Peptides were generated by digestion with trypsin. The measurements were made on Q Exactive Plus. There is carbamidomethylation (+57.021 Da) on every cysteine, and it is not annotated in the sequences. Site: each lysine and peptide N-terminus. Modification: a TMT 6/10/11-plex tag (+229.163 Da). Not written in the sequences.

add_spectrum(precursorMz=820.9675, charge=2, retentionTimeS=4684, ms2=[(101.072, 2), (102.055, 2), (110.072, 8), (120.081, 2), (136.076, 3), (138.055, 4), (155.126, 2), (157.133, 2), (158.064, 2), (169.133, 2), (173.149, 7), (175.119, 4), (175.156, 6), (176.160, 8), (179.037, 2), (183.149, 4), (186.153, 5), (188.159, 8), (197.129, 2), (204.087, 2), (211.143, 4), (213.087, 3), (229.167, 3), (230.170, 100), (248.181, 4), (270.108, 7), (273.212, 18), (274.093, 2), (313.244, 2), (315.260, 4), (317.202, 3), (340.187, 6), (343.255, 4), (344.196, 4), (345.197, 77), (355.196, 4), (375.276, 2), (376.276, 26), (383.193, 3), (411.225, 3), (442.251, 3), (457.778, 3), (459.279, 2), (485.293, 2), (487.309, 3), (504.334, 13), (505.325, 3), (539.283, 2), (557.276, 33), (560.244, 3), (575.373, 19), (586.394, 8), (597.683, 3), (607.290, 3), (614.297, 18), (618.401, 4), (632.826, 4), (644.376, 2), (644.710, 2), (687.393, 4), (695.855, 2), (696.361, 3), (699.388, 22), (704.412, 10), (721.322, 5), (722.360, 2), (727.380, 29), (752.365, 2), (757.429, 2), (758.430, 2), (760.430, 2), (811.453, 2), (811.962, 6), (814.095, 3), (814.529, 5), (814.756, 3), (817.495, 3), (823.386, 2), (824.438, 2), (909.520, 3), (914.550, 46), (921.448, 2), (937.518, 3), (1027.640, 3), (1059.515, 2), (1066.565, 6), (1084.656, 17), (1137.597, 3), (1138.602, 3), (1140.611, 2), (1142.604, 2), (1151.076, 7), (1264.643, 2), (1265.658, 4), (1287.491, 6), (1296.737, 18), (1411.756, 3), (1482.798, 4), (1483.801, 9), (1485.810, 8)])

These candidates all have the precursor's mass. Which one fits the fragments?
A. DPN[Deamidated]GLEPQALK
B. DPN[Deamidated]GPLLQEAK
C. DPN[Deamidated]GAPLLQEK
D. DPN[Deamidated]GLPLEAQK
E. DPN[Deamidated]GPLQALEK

Option D. How many b and y ions does each candidate match? 12 for A, 13 for B, 10 for C, 20 for D and 13 for E.

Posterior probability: 0.99
Fragment assignments:
101.072 → Q immonium
102.055 → E immonium
183.149 → int(LP-CO)
211.143 → int(LP)
213.087 → int(PN[Deamidated])
230.170 → whole tag
270.108 → int(PN[Deamidated]G)
317.202 → a1
340.187 → int(PLE)
345.197 → b1
376.276 → y1
383.193 → int(PN[Deamidated]GL)
411.225 → int(PLEA)
442.251 → b2
457.778 → y6^2
487.309 → y2-NH3
504.334 → y2
539.283 → int(PLEAQ)
557.276 → b3
575.373 → y3
614.297 → b4
687.393 → y4-NH3
699.388 → a5
704.412 → y4
727.380 → b5
811.962 → prec-H2O^2
817.495 → y5
824.438 → b6
909.520 → a7
914.550 → y6
937.518 → b7
1027.640 → y7
1066.565 → b8
1084.656 → y8
1137.597 → b9
1138.602 → b9 iso1
1265.658 → b10
1296.737 → y10